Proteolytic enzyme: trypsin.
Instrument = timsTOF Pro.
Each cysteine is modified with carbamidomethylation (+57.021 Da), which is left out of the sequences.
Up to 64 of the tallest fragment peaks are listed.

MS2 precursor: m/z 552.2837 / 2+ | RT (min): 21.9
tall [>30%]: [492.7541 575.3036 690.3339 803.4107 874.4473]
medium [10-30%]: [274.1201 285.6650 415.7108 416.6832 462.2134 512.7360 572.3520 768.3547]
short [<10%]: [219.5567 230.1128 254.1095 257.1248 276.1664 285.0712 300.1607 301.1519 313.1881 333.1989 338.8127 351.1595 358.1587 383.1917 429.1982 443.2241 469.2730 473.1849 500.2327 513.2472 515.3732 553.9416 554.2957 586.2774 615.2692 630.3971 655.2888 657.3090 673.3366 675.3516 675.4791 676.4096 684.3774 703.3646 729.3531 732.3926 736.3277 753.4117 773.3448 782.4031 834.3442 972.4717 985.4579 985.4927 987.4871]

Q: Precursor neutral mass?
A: M = (m/z − 1.00728) × 2 = 1102.553 Da.

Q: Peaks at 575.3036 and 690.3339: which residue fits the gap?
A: The residue matching the gap of 115.0303 is aspartate (D), residue mass 115.0269.

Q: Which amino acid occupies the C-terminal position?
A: Residue: lysine (K).

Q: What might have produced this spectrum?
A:
1. TQALDIEDAK [99%]

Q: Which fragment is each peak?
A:
- 462.2134: y4
- 575.3036: y5
- 690.3339: y6
- 803.4107: y7
- 874.4473: y8
- 230.1128: b2
- 301.1519: b3
- 985.4927: y9-NH3
- 492.7541: y9-H2O^2
- 313.1881: internal-QAL
- 358.1587: internal-DIE
- 429.1982: internal-IEDA
- 473.1849: internal-DIED

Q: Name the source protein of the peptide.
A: Saccharopine dehydrogenase family protein (BruAb2_0593, Q578C8), residues 49 to 58.

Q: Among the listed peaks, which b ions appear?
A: b2 and b3.